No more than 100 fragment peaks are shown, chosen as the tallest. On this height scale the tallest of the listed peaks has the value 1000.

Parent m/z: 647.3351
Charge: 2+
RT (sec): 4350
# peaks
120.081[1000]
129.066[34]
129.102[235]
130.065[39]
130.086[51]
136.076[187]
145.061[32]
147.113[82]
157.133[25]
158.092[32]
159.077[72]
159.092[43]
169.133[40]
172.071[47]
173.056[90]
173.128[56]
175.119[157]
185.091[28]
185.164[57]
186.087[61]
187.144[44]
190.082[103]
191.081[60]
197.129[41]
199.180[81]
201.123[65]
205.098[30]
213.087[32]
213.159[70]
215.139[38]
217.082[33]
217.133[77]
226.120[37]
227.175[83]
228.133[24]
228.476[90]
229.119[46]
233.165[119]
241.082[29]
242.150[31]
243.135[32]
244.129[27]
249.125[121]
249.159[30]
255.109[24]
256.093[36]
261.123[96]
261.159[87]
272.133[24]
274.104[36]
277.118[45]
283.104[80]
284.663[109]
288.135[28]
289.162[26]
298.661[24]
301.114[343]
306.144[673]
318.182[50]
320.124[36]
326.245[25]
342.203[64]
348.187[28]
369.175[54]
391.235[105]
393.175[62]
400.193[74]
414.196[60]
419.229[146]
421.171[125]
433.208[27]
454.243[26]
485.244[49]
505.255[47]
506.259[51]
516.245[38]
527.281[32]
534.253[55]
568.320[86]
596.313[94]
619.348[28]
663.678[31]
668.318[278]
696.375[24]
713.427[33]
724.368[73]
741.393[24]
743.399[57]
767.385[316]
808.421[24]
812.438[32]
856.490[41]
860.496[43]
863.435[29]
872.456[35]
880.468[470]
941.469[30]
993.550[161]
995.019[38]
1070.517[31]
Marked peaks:
ion	m/z
y1 +R	175.119
y2 +N	289.162
y4 +CL	505.255
y5 +Y	668.318
y6 +V	767.385
y7 +L	880.468
y8 +I	993.550
b2 +DG	173.056
b3 +Q	301.114
b4 +I	414.196
b5 +L	527.281
y1-NH3	158.092
y2-NH3	272.133
b3-H2O	283.104
a2	145.061
internal-ILV	326.245
immonium Y	136.076
Best match: DGQILVYCLNR, 99%
Modified residues: none; Chemical formula: C56H92N16O17S; Calculated monoisotopic mass: 1292.6547 Da; Precursor mass error: +0.7 ppm; Share of listed intensity explained: 28%; Backbone bonds with an ion: 8 of 10; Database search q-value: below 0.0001; Protein match: Midasin (MDN1, Q9NU22); Residues: 2457-2467; Species: Homo sapiens; Observed mass: 1292.656 Da

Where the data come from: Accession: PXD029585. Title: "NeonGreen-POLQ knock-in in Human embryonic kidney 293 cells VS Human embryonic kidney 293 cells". Sample source (organism): Homo sapiens. Conditions of this sample: strain: HEK-293T; material: nuclear extract; extract: mNeonGreen-Trap immunoprecipitation. Digestion protease: trypsin. MS instrument: Orbitrap Exploris 480 | fragmentation: HCD.